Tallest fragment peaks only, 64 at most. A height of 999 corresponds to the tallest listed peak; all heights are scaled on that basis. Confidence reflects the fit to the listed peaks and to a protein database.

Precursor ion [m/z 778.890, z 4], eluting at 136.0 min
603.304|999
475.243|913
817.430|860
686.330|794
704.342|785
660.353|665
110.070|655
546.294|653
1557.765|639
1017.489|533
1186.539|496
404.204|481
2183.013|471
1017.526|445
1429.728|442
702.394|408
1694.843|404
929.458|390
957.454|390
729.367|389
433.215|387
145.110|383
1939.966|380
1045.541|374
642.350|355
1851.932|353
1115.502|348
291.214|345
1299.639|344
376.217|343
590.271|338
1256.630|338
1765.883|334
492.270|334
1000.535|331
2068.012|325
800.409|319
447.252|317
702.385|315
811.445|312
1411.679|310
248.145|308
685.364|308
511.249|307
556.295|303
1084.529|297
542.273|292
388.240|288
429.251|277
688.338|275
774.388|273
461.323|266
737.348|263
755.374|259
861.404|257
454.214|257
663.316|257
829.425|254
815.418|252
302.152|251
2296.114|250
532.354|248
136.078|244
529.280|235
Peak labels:
433.215: y5
546.294: y6
702.394: y7
1017.489: y10
1429.728: y14
1557.765: y15
1694.843: y16
1765.883: y17
1939.966: y19
2068.012: y20
2183.013: y21
404.204: b3
475.243: b4
603.304: b5
704.342: b6
817.430: b7
1045.541: b9
2296.114: b21
685.364: y7-NH3
1115.502: y11-NH3
1186.539: y12-NH3
1299.639: y13-NH3
686.330: b6-H2O
800.409: b7-NH3
376.217: a3
774.388: p-H2O^4
110.070: immonium H
145.110: cleaved tag
Leading candidate: [+144.1021]-MAGAQTLLDQSSAHQLIADAEDRLGGSGR (0.99)
Modifications: an iTRAQ 4-plex tag on the N-terminus; Explained intensity: 55%; Backbone bonds with an ion: 17 of 28; Order taken from the database: M1-G3, L16-D19, A20-E21, G25-R29

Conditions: Species sampled: Acidithiobacillus ferrooxidans ATCC 53993. Recorded for this sample: strain: ATCC 53993; material: cells; itraq mix: control (114), adapted to 100 mM CdSO4 (115), 60 min shock in 75 mM CdSO4 (116). The digesting enzyme was trypsin. What were the spectra measured on? TripleTOF 5600.